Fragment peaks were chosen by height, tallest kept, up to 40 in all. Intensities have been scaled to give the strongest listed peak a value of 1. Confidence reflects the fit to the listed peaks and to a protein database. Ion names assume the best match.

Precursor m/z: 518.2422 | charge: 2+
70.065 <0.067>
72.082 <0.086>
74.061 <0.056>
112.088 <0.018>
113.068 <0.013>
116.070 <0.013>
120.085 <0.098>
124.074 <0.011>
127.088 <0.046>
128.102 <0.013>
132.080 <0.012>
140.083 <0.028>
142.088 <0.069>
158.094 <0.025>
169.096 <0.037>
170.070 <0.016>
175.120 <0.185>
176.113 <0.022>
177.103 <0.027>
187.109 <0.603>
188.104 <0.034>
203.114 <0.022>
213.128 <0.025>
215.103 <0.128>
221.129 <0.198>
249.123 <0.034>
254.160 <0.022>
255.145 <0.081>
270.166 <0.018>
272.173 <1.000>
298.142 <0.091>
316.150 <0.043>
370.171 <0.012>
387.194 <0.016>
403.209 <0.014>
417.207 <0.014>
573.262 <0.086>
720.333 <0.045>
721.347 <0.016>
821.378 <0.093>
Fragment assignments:
m/z 70.07: immonium P
m/z 72.08: immonium V
m/z 74.06: immonium T
m/z 112.09: immonium R-NH3
m/z 158.09: y1-NH3
m/z 175.12: y1
m/z 187.11: a2
m/z 215.10: b2
m/z 221.13: int(TF-CO)
m/z 249.12: int(TF)
m/z 254.16: y2-H2O
m/z 255.15: y2-NH3
m/z 272.17: y2
m/z 298.14: b3-H2O
m/z 316.15: b3
m/z 370.17: y3-NH3
m/z 387.19: y3
m/z 573.26: y5
m/z 720.33: y6
m/z 721.35: y6 isotope
m/z 821.38: y7
Leading candidate: DVTFGEDPR
Certainty: 0.99
Molecular formula: C44H66N12O17
Monoisotopic mass: 1034.4669 Da
Cleavages seen: 6 of 8
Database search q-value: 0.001
Source protein: Cytochrome c oxidase subunit 6B1 (100576847, A0A7M7GY05)
Location: 69-77
Species: Apis mellifera
Precursor neutral mass: 1034.470 Da
Stretches of unproven order: D1-V2, G5-E6

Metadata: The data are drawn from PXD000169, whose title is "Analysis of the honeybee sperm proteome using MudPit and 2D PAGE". The biological source of the sample is Apis mellifera. Sample conditions: material: sperm; time: adult male, 2-3 weeks after emergence; method: MudPIT, strong cation exchange then C18, Agilent QTOF. The digest was prepared with trypsin.